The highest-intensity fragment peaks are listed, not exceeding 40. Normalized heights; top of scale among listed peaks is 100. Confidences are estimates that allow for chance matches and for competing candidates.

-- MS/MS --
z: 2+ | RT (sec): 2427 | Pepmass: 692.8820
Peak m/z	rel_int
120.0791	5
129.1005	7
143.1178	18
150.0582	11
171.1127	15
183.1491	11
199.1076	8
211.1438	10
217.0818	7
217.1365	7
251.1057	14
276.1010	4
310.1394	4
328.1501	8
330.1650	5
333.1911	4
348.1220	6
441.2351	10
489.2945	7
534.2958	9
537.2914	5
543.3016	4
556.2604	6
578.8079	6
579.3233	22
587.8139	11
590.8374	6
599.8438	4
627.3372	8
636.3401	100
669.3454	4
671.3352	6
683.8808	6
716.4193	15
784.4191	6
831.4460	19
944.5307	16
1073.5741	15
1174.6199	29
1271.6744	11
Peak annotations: y2 +KW = 333.1911, y3 +R = 489.2945, y5 +QV = 716.4193, y6 +D = 831.4460, y7 +L = 944.5307, y8 +E = 1073.5741, y8++ = 537.2914, y9 +T = 1174.6199, y9++ = 587.8139, y10 +P = 1271.6744, y10++ = 636.3401, b2 +IP = 211.1438, b4 +TE = 441.2351, b6 +LD = 669.3454, b10++ = 590.8374, y9-H2O++ = 578.8079, y10-H2O++ = 627.3372, a2 = 183.1491, precursor-H2O++ = 683.8808, internal PT-CO = 171.1127, internal PT = 199.1076, internal PTE-H2O = 310.1394, internal PTE = 328.1501, internal PTELD = 556.2604
Peptide: IPTELDQVRKW
Match confidence: 99%
PTMs: none | Calculated monoisotopic mass: 1383.7510 Da | Backbone bonds with an ion: 9 of 10 | Order taken from the database: Q7-V8

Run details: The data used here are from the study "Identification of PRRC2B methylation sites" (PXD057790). Source organism: Homo sapiens. Recorded for this sample: strain: HEK 293T; extract: chymotrypsin digest. Protein cleavage by chymotrypsin. How were the spectra acquired? On Q Exactive, using HCD.